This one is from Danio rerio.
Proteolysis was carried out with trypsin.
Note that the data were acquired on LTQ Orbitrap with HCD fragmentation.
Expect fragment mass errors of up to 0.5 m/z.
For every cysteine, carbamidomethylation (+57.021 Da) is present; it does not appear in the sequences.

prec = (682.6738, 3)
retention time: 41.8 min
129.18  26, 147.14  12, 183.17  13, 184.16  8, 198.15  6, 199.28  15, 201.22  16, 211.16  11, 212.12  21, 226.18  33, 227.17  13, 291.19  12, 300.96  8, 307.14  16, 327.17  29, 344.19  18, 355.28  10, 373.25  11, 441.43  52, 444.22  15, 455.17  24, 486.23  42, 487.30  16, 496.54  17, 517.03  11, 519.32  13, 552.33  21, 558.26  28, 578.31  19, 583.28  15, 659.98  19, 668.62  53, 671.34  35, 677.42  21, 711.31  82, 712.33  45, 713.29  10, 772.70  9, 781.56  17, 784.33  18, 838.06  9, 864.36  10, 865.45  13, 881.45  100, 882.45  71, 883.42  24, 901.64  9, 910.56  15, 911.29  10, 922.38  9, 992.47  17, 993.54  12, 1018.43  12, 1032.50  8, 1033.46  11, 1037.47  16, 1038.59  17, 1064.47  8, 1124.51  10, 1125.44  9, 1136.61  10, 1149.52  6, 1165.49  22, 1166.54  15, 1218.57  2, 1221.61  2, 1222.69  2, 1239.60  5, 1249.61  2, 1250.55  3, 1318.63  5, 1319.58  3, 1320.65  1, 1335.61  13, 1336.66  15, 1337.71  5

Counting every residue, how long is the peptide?
It contains 17 residues.

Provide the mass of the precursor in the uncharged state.
2045.000 Da, found by subtracting 1.00728 from the m/z and multiplying the difference by 3.

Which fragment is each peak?
147.14 = y1 +K, 307.14 = y2 +C, 444.22 = y3 +H, 558.26 = y4 +N, 671.34 = y5 +I, 784.33 = y6 +I, 881.45 = y7 +P, 441.43 = y7++, 1124.51 = y9 +DQ, 1335.61 = y11 +PN, 668.62 = y11++, 373.25 = b3 +KED, 486.23 = b4 +L, 711.31 = b6 +PQ, 922.38 = b8 +PN, 1037.47 = b9 +D, 519.32 = b9++, 1165.49 = b10 +Q, 992.47 = y8-NH3, 1318.63 = y11-NH3, 583.28 = b5 or b10++, 487.30 = b4 isotope, 712.33 = b6 isotope, 882.45 = y7 isotope, 993.54 = y8-NH3 isotope, 1166.54 = b10 isotope, 1319.58 = y11-NH3 isotope

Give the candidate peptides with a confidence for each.
KEDLPQPNDQPIINHCK (99%)

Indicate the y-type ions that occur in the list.
y1, y2, y3, y4, y5, y6, y7, y9 and y11.

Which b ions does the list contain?
b3, b4, b6, b8, b9 and b10.

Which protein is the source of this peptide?
Integrin beta (itgb1b, Q3YAA0), residues 673 to 689.